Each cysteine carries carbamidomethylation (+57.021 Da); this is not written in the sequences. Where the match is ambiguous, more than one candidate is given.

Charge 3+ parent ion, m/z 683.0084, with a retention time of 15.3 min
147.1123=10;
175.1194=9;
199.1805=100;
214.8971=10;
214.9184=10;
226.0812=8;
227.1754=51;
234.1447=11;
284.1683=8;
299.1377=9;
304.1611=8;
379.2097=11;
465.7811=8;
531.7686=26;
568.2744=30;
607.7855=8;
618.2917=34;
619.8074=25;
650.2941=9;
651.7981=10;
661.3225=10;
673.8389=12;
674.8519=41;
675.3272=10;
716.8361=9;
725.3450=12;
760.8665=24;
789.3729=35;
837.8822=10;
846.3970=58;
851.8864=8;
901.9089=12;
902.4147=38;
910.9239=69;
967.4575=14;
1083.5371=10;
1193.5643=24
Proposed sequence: LLENGAQQSGTDKQNSAASK 0.99
Elemental formula: C82H139N27O34 | Precursor neutral mass: 2046.003 Da
Assignments:
147.11	y1+
199.18	a2+
227.18	b2+
234.14	y2+
661.32	y13++
716.84	y14-NH3++
725.35	y14++
760.87	y15++
789.37	y16++
837.88	y17-NH3++
846.40	y17++
901.91	y18-H2O++
902.41	y18-NH3++
910.92	y18++
967.46	y19++
1193.56	y12+

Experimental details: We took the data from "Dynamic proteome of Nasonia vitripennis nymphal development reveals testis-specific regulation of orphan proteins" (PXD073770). organism=Nasonia vitripennis. Digestion enzyme: trypsin. Recorded on Q Exactive HF.